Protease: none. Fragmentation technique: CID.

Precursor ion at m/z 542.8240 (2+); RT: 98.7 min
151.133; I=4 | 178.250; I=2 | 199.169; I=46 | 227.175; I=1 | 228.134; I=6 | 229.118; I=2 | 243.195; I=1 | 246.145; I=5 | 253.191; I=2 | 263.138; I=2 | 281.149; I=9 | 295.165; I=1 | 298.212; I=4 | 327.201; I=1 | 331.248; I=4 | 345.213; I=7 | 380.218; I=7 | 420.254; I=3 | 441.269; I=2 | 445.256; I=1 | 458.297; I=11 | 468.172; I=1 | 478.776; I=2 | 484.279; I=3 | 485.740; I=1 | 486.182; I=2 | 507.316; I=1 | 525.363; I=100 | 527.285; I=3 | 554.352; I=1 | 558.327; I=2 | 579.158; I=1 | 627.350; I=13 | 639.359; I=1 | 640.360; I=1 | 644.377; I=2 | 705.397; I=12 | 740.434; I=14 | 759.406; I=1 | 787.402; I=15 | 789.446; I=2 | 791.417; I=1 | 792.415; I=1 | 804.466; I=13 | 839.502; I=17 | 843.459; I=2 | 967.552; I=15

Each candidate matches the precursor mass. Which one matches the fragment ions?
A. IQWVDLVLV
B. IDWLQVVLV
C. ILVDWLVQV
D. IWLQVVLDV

Option C: ILVDWLVQV. Counting the matched b and y ions gives 1 for A, 2 for B, 11 for C and 1 for D.

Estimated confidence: 0.99
Annotation: 246.145 = y2 +QV | 345.213 = y3 +V | 458.297 = y4 +L | 644.377 = y5 +W | 759.406 = y6 +D | 227.175 = b2 +IL | 441.269 = b4 +VD | 627.350 = b5 +W | 740.434 = b6 +L | 839.502 = b7 +V | 967.552 = b8 +Q | 228.134 = y2-H2O | 229.118 = y2-NH3 | 327.201 = y3-H2O